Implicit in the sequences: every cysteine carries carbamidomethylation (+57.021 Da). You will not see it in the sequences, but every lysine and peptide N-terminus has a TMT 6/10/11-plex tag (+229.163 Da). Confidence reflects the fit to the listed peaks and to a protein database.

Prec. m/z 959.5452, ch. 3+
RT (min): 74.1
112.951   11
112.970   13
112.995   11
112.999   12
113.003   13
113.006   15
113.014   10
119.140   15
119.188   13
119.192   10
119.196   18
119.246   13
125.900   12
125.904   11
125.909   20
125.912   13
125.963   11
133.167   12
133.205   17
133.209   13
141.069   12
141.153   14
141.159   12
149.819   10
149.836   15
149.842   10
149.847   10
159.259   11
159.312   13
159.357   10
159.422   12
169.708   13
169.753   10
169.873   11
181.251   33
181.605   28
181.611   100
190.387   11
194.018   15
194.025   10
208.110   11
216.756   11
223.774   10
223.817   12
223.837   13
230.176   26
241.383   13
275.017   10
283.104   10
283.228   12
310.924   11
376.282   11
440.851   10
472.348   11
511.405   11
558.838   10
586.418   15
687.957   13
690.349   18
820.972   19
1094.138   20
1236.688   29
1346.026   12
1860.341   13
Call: MTNNPPSAQIKPGEYGFPLK
Estimated confidence: 60%
Could also be: other - 40%
Peak annotations: 376.28 is y1; 586.42 is y3; 690.35 is b4; 820.97 is b11^2; 1094.14 is y16^2; 1236.69 is y9

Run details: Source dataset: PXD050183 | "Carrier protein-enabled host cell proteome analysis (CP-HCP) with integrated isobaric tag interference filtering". The sample material stems from Escherichia coli. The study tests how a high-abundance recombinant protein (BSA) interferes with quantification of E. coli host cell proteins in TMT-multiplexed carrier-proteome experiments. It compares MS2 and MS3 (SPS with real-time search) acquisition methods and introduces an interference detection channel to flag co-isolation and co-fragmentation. Experimental condition: strain: DH5-alpha; material: cell lysate digest; medium: LB broth. Digestion of the proteins employed trypsin. Acquisition details: instrument Orbitrap Fusion, fragmentation HCD.